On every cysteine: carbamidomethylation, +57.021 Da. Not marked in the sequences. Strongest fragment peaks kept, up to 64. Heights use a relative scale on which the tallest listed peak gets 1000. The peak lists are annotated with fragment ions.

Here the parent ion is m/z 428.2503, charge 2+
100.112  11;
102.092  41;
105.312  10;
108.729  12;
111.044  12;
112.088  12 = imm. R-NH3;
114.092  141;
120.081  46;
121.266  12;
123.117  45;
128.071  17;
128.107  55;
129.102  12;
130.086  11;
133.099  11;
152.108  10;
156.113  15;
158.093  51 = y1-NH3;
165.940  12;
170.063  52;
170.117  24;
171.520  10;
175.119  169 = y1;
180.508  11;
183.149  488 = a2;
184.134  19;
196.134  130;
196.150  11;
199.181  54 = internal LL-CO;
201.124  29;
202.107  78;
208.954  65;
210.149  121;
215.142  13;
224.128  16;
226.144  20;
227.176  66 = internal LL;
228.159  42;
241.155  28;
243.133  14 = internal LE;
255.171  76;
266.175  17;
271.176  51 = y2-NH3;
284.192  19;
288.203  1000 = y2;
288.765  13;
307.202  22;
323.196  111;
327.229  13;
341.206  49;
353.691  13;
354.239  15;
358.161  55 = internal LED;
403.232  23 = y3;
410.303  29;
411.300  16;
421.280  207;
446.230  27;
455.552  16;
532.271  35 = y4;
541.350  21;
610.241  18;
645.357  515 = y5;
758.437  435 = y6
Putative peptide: PLLEDIR (leaning, 80%) / PLIEDLR (doubtful, 15%)
The I/L forms fit the peaks equally well.
Neutral mass: 854.486 Da

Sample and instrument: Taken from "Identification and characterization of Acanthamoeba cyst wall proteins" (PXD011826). The sample derives from Acanthamoeba castellanii str. Neff. The proteins were cleaved with trypsin.